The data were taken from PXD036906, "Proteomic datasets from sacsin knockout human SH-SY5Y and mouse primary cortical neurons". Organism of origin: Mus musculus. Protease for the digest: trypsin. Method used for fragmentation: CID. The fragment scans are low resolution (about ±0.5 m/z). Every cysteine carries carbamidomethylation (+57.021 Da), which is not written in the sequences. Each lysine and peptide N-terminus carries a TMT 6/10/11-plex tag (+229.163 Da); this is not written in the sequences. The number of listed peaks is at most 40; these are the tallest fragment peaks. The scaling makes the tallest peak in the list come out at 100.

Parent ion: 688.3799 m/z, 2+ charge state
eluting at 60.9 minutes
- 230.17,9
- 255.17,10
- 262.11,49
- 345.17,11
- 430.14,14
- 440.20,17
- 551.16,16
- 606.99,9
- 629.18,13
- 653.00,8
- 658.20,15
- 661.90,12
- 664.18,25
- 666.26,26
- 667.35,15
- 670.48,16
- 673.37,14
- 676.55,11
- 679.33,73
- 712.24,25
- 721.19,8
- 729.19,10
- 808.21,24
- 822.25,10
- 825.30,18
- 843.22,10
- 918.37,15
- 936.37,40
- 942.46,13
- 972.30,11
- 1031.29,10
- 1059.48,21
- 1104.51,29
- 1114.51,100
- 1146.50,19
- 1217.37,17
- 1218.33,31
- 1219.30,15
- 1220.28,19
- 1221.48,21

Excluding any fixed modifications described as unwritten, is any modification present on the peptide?
No, none to report.

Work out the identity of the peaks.
y4 (440.20) | y7 (712.24) | y8 (825.30) | y9 (972.30) | y10 (1059.48) | b3 (551.16) | b4 (664.18) | b5 (721.19) | b6 (822.25) | b7 (936.37) | b9 (1104.51) | b7-H2O (918.37) | parent-H2O 2+ (679.33)

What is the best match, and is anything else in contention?
SSFLGTNPAPR 0.99

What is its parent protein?
Decreased expression in renal and prostate cancer protein (Derpc, P0CG14), residues 206 to 216.

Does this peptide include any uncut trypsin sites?
Count: 0.

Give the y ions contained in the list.
y4, y7, y8, y9 and y10.